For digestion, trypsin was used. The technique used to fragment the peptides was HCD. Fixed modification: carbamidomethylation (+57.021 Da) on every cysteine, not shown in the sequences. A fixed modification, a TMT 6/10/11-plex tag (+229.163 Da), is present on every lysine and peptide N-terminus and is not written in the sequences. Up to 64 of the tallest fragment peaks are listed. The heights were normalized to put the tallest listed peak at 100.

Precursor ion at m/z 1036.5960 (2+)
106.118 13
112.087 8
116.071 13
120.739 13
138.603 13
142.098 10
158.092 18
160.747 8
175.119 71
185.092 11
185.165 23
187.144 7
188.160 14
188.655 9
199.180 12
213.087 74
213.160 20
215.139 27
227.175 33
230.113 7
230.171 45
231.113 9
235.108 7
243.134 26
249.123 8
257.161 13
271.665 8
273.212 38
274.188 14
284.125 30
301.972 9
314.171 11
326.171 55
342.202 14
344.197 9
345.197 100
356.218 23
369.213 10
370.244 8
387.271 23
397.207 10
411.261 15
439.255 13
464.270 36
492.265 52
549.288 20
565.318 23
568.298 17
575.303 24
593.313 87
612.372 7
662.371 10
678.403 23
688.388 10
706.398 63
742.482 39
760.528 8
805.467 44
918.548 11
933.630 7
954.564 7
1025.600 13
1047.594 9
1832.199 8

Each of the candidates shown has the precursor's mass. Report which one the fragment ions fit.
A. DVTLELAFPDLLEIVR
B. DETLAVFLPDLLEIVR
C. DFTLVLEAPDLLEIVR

The peptide is DFTLVLEAPDLLEIVR (C). Number of matched b and y ions: 6 for A, 6 for B and 13 for C.

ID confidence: 99%
Peak assignments: 112.087 is imm(R-NH3) | 158.092 is y(1)-NH3 | 175.119 is y(1) | 185.092 is PD-CO internal | 185.165 is LV-CO internal | 187.144 is TL-CO internal | 199.180 is LL-CO internal | 213.087 is PD internal | 213.160 is LV internal | 215.139 is TL internal | 227.175 is LL internal | 230.171 is cleaved tag | 231.113 is FT-H2O internal | 243.134 is LE internal | 249.123 is FT internal | 257.161 is y(2)-NH3 | 274.188 is y(2) | 284.125 is APD internal | 314.171 is LEA internal | 326.171 is PDL internal | 342.202 is VLE internal | 345.197 is b(1) | 356.218 is LLE internal | 370.244 is y(3)-NH3 | 387.271 is y(3) | 397.207 is APDL internal | 439.255 is PDLL internal | 464.270 is a(2) | 492.265 is b(2) | 565.318 is a(3) | 568.298 is PDLLE internal | 575.303 is b(3)-H2O | 593.313 is b(3) | 612.372 is y(5)-NH3 | 678.403 is a(4) | 688.388 is b(4)-H2O | 706.398 is b(4) | 742.482 is y(6) | 805.467 is b(5) | 918.548 is b(6) | 954.564 is y(8) | 1025.600 is y(9) | 1047.594 is b(7)